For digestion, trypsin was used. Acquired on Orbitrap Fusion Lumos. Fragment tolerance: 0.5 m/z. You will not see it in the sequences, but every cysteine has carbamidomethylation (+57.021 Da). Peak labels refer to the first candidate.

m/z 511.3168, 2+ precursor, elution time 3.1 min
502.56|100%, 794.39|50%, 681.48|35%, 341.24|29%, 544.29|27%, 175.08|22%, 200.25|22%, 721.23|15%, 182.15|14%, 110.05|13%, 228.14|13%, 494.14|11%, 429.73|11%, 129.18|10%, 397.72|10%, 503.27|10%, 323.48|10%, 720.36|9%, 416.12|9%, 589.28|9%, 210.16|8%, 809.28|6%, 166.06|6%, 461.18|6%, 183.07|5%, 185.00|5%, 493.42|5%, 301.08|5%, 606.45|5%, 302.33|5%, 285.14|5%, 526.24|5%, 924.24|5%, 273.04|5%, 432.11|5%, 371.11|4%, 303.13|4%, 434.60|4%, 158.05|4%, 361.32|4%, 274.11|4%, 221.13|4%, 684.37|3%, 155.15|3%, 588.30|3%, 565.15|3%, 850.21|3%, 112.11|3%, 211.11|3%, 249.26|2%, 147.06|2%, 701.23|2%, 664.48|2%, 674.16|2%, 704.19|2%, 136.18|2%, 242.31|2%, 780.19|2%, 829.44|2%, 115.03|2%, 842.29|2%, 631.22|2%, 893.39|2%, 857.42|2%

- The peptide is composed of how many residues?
  Residues: 8.

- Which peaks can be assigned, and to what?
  {"175.08": "y1 +R", "416.12": "y3 +LK", "544.29": "y4 +Q", "681.48": "y5 +H", "794.39": "y6 +L", "397.72": "y6^2", "228.14": "b2 +QV", "341.24": "b3 +L", "606.45": "b5 +HQ", "158.05": "y1-NH3", "285.14": "y2-H2O", "210.16": "b2-H2O", "461.18": "b4-NH3", "588.30": "b5-H2O", "589.28": "b5-NH3", "829.44": "b7-H2O", "200.25": "a2", "502.56": "precursor-H2O^2", "503.27": "precursor-NH3^2", "110.05": "imm H"}

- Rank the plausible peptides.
  - QVLHQLKR: confident

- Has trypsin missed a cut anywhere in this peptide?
  n = 1; after K7.

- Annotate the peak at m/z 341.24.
  At m/z 341.24: b3, corresponding to the first 3 residues (QVL), charge 1+.

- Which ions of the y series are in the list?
  y1, y3, y4, y5 and y6.

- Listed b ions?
  b2, b3 and b5.